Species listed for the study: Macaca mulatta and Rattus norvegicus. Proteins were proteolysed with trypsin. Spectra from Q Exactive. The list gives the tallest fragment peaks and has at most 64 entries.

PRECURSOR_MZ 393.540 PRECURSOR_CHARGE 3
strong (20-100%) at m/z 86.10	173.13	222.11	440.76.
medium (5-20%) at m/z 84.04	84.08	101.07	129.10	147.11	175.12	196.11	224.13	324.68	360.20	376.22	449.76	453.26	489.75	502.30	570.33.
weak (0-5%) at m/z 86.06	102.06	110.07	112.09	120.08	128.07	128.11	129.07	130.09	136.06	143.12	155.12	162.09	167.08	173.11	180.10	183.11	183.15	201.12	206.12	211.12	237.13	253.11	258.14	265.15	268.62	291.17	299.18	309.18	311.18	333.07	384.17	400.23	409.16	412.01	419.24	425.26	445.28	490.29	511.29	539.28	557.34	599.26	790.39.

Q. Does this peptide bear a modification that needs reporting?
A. Yes, it carries phosphorylation on T5.

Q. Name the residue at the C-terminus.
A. It is arginine (R).

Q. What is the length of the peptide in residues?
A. Residues: 10.

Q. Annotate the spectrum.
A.
175.12	y1
360.20	y3
570.33	y5
489.75	y8(2+)
539.28	y9(2+)
201.12	b2
440.76	y8-H3PO4(2+)
490.29	y9-H3PO4(2+)
183.11	b2-H2O
511.29	b5-H3PO4
173.13	a2
409.16	int ART[+79.9663]
84.04	Imm-Q-NH3
86.10	Imm-L/I
101.07	Imm-Q
112.09	Imm-R-NH3

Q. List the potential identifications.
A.
  TVART[+79.9663]PLGQR (0.99)